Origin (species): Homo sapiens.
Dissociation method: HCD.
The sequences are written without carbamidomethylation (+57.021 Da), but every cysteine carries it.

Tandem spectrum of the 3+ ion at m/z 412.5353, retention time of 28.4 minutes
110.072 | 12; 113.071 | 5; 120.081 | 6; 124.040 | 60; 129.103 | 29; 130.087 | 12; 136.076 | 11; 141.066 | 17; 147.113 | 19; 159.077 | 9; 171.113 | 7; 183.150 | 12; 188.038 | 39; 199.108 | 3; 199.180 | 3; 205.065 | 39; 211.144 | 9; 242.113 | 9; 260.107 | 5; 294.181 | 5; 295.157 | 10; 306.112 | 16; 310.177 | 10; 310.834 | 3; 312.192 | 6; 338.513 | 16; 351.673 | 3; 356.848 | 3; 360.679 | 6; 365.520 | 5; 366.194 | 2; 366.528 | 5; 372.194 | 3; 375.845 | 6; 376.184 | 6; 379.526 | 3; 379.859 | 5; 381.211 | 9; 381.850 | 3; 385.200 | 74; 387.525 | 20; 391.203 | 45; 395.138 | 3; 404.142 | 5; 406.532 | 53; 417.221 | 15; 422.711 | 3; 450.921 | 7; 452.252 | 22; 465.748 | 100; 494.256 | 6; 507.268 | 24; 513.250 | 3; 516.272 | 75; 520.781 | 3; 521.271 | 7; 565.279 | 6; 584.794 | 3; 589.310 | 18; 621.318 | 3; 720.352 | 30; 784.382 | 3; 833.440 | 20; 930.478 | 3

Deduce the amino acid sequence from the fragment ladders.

The neutral mass is 1234.584 Da for the 3+ precursor at m/z 412.5353.

For the y series, read from the C-terminus and start from water plus a proton (19.018):
y1 147.113: +128.095 = K
y2 310.177: +163.064 = Y
y3 381.211: +71.034 = A
y4 452.252: +71.041 = A
y5 589.310: +137.058 = H
y6 720.352: +131.042 = M
y7 833.440: +113.088 = L/I
From the end of the y ladder to the whole peptide (MH+): 402.15 = a gap (residues unknown)

With a proton (1.007) as the starting point, the b ladder from the N-terminus reads:
b2 205.065: +204.058 = a gap consistent with G + M(+15.99)
b3 306.112: +101.047 = T

b 306.112 plus y 833.440 differs from the neutral mass plus two protons by 97.05 = P

Combined: {204.058}TPLMHAAYK. These steps give only the mass of each gap. L is written for L/I.

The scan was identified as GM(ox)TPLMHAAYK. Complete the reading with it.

204.058 Da is GM(ox), whose residues add up to 204.057.
Peptide mass: 1234.584 Da (calculated).

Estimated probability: 0.99
Peak annotations:
imm H 110.072
y1-H2O 129.103
y1-NH3 130.087
imm Y 136.076
b2-CH4SO 141.066
y1 147.113
int. TP-CO 171.113
int. PL-CO 183.150
int. TP 199.108
b2 205.065
int. PL 211.144
b3-CH4SO 242.113
int. TPL-H2O 294.181
y5²⁺ 295.157
b3 306.112
y2 310.177
y8³⁺ 310.834
int. TPL 312.192
y6²⁺ 360.679
y3 381.211
precursor-CH4SO³⁺ 391.203
precursor-H2O³⁺ 406.532
y7²⁺ 417.221
y4 452.252
y8²⁺ 465.748
y9-H2O²⁺ 507.268
y9²⁺ 516.272
y5 589.310
int. PLMHAA 621.318
y6 720.352
y7 833.440